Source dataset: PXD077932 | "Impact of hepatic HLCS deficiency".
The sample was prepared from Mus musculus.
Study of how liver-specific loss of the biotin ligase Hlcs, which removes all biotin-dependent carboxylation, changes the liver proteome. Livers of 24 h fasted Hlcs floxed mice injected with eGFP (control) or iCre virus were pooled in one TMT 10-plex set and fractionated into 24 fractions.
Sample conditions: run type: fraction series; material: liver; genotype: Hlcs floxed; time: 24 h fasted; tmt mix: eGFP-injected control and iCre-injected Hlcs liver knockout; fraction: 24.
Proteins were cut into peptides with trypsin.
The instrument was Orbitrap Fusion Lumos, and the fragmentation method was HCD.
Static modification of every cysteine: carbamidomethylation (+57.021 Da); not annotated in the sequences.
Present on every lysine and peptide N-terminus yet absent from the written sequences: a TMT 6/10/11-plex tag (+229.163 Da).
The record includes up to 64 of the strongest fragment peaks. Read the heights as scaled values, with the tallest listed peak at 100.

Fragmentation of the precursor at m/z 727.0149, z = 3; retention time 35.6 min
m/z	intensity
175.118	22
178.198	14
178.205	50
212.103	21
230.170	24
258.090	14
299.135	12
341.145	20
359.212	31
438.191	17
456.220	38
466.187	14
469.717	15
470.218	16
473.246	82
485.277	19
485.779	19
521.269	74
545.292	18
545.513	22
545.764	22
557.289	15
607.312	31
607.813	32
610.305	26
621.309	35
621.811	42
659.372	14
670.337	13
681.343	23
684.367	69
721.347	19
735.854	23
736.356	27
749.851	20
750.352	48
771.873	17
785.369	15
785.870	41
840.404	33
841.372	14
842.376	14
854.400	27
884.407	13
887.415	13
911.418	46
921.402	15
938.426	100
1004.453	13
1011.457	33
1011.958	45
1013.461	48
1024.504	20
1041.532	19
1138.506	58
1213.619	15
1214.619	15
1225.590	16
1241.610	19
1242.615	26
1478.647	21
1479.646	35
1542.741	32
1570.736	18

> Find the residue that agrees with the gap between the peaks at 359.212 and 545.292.
Gap: 186.080 | Match: tryptophan (W) | Residue mass: 186.079

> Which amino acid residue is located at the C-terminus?
Arginine (R).

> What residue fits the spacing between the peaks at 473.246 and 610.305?
The separation is 137.059, consistent with histidine (H) at residue mass 137.059.

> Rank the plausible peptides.
EWRPQDAEPCAHPNSR
Reliability: 99%

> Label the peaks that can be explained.
y1+ = 175.118 | internal PN = 212.103 | tag ion = 230.170 | internal PC = 258.090 | internal PNS = 299.135 | internal PQD = 341.145 | b1+ = 359.212 | y4-NH3+ = 456.220 | internal PCAH = 466.187 | y8++ = 469.717 | y8++ 13C = 470.218 | y4+ = 473.246 | b6++ = 521.269 | b2+ = 545.292 | y5+ = 610.305 | b8++ = 621.309 | b8++ 13C = 621.811 | y6+ = 681.343 | b3-NH3+ = 684.367 | b10++ = 749.851 | b11++ = 785.369 | y7+ = 841.372 | y7+ 13C = 842.376 | y8-NH3+ = 921.402 | y8+ = 938.426 | b6-NH3+ = 1024.504 | b6+ = 1041.532 | y10+ = 1138.506 | a8+ = 1213.619 | a8+ 13C = 1214.619 | b8+ = 1241.610 | b8+ 13C = 1242.615 | y13+ = 1478.647 | y13+ 13C = 1479.646

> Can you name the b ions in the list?
b1, b2, b6, b8, b10 and b11.